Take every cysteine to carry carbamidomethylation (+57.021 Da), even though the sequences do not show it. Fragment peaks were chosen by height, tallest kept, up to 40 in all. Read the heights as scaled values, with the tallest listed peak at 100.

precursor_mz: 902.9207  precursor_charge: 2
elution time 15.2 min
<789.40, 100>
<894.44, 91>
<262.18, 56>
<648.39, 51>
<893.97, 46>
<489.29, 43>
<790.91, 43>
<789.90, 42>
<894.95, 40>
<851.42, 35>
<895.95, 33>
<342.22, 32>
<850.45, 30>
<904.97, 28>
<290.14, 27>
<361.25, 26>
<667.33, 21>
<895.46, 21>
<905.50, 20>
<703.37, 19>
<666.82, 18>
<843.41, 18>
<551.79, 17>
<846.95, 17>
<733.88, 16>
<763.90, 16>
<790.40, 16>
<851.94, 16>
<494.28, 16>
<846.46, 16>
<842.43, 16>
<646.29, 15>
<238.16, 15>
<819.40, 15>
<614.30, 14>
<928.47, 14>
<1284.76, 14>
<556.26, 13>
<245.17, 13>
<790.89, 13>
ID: NLNFDVDHSDSSLVDK [99%]
Modifications: none; Calculated mass: 1803.8275 Da; Error: -0.4 ppm; Share of listed intensity explained: 40%; Backbone bonds with an ion: 9 of 15; Protein match: Dolichyl-diphosphooligosaccharide--protein glycosyltransferase subunit SWP1 (SWP1, Q02795); Position in protein: 158-173; Protein's organism: Saccharomyces cerevisiae; Precursor neutral mass: 1803.827 Da; Termini: one end was not made by the enzyme; Residues the ladder does not order: N1-L2, D5-V6, S9-D10, S11-L13, D15-K16
Labelled peaks:
y14++: 789.40
y2: 262.18
y6: 648.39
p-H2O++: 893.97
b4: 489.29
b3: 342.22
y8: 850.45
y3: 361.25
b6: 703.37
y10++: 551.79
y9++: 494.28
y2-NH3: 245.17

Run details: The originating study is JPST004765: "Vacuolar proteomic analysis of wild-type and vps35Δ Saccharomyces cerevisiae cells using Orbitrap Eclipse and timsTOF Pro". Origin (species): Saccharomyces cerevisiae. Recorded for this sample: strain: BY4741; material: isolated vacuoles; genotype: wild type; time: stationary phase. The protease here was trypsin. Low-resolution MS/MS; allow 0.5 m/z on fragment masses.